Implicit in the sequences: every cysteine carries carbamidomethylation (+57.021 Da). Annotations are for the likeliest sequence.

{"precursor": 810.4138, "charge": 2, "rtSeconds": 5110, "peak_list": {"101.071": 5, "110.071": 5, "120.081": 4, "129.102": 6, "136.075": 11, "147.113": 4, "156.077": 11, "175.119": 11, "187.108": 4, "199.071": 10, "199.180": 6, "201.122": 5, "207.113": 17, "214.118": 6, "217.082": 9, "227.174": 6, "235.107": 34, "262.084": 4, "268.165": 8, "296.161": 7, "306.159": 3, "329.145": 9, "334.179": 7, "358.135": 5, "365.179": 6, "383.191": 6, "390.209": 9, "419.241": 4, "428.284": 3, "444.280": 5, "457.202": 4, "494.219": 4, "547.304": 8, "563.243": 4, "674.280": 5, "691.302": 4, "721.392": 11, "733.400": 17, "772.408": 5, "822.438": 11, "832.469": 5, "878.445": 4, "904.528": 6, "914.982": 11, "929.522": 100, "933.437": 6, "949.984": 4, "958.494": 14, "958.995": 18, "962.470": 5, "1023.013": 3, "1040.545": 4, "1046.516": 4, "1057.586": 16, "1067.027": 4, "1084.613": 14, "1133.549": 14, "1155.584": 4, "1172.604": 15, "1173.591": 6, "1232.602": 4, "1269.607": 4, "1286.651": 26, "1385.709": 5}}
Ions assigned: 101.071 = immonium Q, 136.075 = immonium Y, 175.119 = y1, 187.108 = int VS, 207.113 = a2, 214.118 = int VN, 235.107 = b2, 306.159 = y2, 329.145 = int VND, 334.179 = b3, 358.135 = int NDQ, 419.241 = y3, 457.202 = int VNDQ, 547.304 = y4, 563.243 = b5, 674.280 = b6-17, 691.302 = b6, 733.400 = y6, 832.469 = y7, 929.522 = y8, 1040.545 = y9-17, 1057.586 = y9, 1155.584 = y10-17, 1172.604 = y10, 1286.651 = y11, 1385.709 = y12
Sequence: AYVNDQPVSVQLMR (confidence 99%)
Elemental formula: C70H114N20O22S
Monoisotopic mass: 1618.8137 Da
Error: -0.4 ppm
Bond coverage: 11 of 13

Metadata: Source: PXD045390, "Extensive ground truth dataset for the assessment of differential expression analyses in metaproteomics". Proteins were subjected to digestion with trypsin. Instrument: Orbitrap Exploris 480, HCD.